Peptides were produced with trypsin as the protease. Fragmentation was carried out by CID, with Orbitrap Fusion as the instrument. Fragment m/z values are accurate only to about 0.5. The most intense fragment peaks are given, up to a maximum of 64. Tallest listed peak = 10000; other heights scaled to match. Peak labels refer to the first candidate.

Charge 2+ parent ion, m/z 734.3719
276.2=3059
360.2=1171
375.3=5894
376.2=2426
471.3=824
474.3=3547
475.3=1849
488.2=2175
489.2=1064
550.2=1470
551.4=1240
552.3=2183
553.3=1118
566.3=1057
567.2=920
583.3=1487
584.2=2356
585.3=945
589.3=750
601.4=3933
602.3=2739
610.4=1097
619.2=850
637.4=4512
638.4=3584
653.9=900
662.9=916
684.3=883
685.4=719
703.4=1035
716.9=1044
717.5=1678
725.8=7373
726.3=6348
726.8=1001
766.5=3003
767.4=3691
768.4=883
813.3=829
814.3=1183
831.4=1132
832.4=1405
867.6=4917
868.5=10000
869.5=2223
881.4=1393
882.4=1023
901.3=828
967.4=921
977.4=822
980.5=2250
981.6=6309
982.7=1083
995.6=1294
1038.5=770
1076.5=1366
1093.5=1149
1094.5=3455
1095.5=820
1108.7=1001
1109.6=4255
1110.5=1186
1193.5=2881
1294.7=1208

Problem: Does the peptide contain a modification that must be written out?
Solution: No reportable modification.

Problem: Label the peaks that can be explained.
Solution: {"276.2": "y(2)", "360.2": "b(4)", "375.3": "y(3)", "471.3": "b(5)-NH3", "474.3": "y(4)", "488.2": "b(5)", "583.3": "b(6)-H2O", "601.4": "b(6)", "637.4": "y(5)", "684.3": "b(7)-H2O", "725.8": "p-H2O++", "726.3": "p-NH3++", "766.5": "y(6)", "814.3": "b(8)-NH3", "831.4": "b(8)", "867.6": "y(7)", "977.4": "b(9)-NH3", "980.5": "y(8)", "1076.5": "b(10)-NH3", "1093.5": "b(10)", "1108.7": "y(9)"}

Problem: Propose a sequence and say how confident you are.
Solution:
#1 SGSQQLTEYVVTR - secure, 99%

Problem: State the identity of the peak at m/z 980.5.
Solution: You are looking at y(8) at m/z 980.5, which corresponds to the last 8 residues (LTEYVVTR), charge 1+.

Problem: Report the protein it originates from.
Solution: Mitogen-activated protein kinase (AB1Y20_005789, A0AB34J0F1), residues 181 to 193.

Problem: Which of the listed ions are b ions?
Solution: b4, b5, b6, b8 and b10.